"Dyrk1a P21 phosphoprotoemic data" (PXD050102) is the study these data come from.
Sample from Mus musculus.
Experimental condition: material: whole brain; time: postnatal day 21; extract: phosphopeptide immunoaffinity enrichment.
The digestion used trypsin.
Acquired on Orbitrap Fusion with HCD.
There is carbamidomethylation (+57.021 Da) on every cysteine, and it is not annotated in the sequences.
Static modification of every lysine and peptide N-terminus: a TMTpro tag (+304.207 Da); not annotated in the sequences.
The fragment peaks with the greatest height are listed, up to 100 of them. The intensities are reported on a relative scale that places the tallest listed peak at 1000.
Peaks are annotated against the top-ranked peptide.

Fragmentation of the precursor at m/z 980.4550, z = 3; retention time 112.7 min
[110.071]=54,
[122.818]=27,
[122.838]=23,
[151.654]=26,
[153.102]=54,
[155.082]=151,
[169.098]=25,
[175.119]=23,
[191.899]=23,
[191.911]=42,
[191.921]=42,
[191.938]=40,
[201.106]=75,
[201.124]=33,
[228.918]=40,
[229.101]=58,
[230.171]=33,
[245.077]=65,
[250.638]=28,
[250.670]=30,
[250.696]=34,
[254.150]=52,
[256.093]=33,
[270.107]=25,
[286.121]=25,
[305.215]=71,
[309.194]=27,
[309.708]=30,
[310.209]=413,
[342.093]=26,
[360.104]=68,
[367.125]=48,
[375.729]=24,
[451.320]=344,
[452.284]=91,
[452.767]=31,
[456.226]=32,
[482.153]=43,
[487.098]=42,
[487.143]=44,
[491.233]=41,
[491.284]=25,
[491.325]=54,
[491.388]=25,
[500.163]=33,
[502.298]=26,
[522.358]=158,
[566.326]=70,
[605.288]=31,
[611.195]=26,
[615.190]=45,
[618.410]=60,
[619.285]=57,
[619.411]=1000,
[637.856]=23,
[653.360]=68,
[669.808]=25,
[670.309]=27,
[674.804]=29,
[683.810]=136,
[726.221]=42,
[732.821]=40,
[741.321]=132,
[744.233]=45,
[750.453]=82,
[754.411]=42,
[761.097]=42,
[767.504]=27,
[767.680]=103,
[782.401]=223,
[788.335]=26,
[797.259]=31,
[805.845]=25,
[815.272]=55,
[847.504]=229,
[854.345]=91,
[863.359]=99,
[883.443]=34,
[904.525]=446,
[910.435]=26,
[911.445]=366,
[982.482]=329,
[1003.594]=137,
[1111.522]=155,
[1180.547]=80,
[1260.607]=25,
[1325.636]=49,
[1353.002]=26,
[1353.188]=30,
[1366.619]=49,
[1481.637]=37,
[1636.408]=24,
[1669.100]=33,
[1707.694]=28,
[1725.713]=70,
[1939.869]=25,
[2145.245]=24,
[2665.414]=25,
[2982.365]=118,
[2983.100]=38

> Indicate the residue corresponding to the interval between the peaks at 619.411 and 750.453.
Observed 131.042, residue mass 131.040, matched to methionine (M).

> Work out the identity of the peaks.
m/z 451.320: y1+
m/z 522.358: y2+
m/z 619.411: y3+
m/z 310.209: y3++
m/z 750.453: y4+
m/z 375.729: y4++
m/z 847.504: y5+
m/z 904.525: y6+
m/z 452.767: y6++
m/z 1003.594: y7+
m/z 502.298: y7++
m/z 452.284: b1+
m/z 566.326: b2+
m/z 653.360: b3+
m/z 782.401: b4+
m/z 911.445: b5+
m/z 982.482: b6+
m/z 1111.522: b7+
m/z 1939.869: y15-H2O+
m/z 1180.547: b8-H3PO4+
m/z 1366.619: b10-H3PO4+
m/z 1481.637: b11-H3PO4+
m/z 1725.713: b13-H3PO4+
m/z 754.411: a4+
m/z 883.443: a5+
m/z 155.082: int(GP)
m/z 169.098: int(PA)
m/z 201.106: int(PM-CO)
m/z 229.101: int(PM)
m/z 245.077: int(ED)
m/z 254.150: int(VGP)
m/z 286.121: int(GPM)
m/z 342.093: int(DED-H2O)
m/z 360.104: int(DED)
m/z 305.215: tag ion

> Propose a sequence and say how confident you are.
FNSEEAES[+79.9663]GEDEDIVGPMPAK
Estimated confidence: 0.99

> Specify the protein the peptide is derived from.
GPALPP motifs-containing protein 1 (Gpalpp1, Q69ZC8), residues 139 to 159.

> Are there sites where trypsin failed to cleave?
Zero missed sites.

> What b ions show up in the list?
b1, b2, b3, b4, b5, b6 and b7.

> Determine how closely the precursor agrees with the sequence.
The calculated value is m/z 980.4553, and the resulting error is -0.3 ppm.